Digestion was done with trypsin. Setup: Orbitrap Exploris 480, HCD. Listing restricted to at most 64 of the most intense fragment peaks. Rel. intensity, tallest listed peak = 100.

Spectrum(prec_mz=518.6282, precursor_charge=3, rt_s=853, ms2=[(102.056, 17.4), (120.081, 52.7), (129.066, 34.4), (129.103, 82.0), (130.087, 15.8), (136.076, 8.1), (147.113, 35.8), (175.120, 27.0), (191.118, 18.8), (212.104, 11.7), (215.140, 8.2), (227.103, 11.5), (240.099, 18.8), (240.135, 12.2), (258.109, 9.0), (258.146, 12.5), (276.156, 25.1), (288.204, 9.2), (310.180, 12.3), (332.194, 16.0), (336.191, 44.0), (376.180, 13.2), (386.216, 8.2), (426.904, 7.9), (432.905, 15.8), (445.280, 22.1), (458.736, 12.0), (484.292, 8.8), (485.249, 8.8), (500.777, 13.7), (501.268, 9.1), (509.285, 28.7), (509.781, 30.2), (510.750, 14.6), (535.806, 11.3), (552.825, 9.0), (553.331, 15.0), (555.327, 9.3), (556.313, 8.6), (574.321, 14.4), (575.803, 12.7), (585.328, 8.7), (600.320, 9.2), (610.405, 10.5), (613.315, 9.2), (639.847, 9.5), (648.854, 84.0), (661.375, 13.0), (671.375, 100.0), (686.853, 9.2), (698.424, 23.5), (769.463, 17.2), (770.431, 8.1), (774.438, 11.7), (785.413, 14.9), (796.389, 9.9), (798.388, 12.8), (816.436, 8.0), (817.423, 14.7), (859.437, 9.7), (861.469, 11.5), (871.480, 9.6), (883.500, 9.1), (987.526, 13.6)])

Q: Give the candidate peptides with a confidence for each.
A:
1. LTKGLGAGANPEIGQK [99%]

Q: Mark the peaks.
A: {"imm E": 102.056, "y1-H2O": 129.103, "y1-NH3": 130.087, "y1": 147.113, "b2": 215.140, "y2-NH3": 258.146, "y3": 332.194, "y6++": 336.191, "y4": 445.280, "b6-NH3": 553.331, "y5-H2O": 556.313, "y5": 574.321, "y14-H2O++": 661.375, "y6": 671.375, "b8": 698.424, "b9": 769.463, "y7": 785.413, "b10": 883.500}

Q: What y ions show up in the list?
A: y1, y3, y4, y5, y6 and y7.

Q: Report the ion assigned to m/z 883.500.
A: m/z 883.500 corresponds to b10, i.e. the first 10 residues (LTKGLGAGAN), charge 1+.

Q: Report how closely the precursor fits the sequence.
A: Taking 518.6264 as the calculated m/z, the error equals +3.5 ppm.